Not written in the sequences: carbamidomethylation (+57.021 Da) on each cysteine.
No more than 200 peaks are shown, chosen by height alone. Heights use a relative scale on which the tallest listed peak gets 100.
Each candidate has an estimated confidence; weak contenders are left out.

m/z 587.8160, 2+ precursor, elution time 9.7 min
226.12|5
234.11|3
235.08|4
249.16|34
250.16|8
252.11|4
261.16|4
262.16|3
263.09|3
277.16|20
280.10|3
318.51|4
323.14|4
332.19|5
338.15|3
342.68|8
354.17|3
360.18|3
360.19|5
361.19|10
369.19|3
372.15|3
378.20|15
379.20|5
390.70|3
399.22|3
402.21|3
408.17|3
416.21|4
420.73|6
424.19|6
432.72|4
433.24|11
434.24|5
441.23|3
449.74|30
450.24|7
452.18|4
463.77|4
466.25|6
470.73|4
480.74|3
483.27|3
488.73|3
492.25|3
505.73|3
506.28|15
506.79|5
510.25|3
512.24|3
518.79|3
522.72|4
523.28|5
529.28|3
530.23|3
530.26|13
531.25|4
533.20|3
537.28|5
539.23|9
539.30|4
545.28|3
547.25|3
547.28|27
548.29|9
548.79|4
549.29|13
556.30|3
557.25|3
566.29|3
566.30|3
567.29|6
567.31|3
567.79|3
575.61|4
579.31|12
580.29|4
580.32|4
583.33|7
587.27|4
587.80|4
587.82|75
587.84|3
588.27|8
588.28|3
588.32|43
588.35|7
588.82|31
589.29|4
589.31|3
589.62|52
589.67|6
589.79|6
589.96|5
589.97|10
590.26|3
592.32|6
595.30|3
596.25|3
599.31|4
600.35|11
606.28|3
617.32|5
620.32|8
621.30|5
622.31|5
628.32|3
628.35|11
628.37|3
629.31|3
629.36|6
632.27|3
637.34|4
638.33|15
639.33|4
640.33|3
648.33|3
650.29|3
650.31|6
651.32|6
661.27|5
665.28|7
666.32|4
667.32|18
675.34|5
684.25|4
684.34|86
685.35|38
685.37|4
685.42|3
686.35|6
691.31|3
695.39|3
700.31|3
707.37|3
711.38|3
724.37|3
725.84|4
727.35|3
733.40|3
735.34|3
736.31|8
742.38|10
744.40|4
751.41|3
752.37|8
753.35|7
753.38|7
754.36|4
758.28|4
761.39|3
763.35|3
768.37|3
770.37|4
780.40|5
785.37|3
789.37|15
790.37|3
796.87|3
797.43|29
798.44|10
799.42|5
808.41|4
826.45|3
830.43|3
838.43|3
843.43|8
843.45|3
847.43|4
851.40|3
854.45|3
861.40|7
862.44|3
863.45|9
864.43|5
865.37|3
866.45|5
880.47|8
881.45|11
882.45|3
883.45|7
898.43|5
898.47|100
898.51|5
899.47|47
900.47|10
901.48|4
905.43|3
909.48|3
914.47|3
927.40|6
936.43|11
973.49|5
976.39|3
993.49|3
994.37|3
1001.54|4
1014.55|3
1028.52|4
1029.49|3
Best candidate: YITIHNTANK (confidence 0.99)
Modifications: none
Mass error: +2.7 ppm
Share of listed intensity explained: 49%
Bonds covered: 9 of 9
Observed mass: 1173.617 Da
Residues whose order the peaks leave open: none
Peak assignments:
261.16 → y2
332.19 → y3
433.24 → y4
547.28 → y5
684.34 → y6
342.68 → y6 2+
797.43 → y7
399.22 → y7 2+
898.47 → y8
449.74 → y8 2+
506.28 → y9 2+
277.16 → b2
378.20 → b3
628.35 → b5
742.38 → b6
843.43 → b7
914.47 → b8
1028.52 → b9
416.21 → y4-NH3
529.28 → y5-H2O
530.26 → y5-NH3
667.32 → y6-NH3
780.40 → y7-NH3
390.70 → y7-NH3 2+
880.47 → y8-H2O
881.45 → y8-NH3
441.23 → y8-NH3 2+
360.19 → b3-H2O
724.37 → b6-H2O
249.16 → a2
600.35 → a5
579.31 → precursor-NH3 2+
587.82 → precursor 2+
252.11 → internal-HN
250.16 → a2 isotope
379.20 → b3 isotope
450.24 → y8 2+ isotope
506.79 → y9 2+ isotope
548.29 → y5 isotope
629.36 → b5 isotope
685.35 → y6 isotope
686.35 → y6 2nd isotope
882.45 → y8-NH3 isotope
899.47 → y8 isotope
900.47 → y8 2nd isotope
901.48 → y8 3rd isotope

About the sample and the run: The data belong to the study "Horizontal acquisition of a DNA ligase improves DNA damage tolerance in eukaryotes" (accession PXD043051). Sampled organism(s): Adineta vaga. Sample conditions: material: whole animal soluble protein extract. Digestion was done with trypsin. The experiment used timsTOF Pro as its mass spectrometer.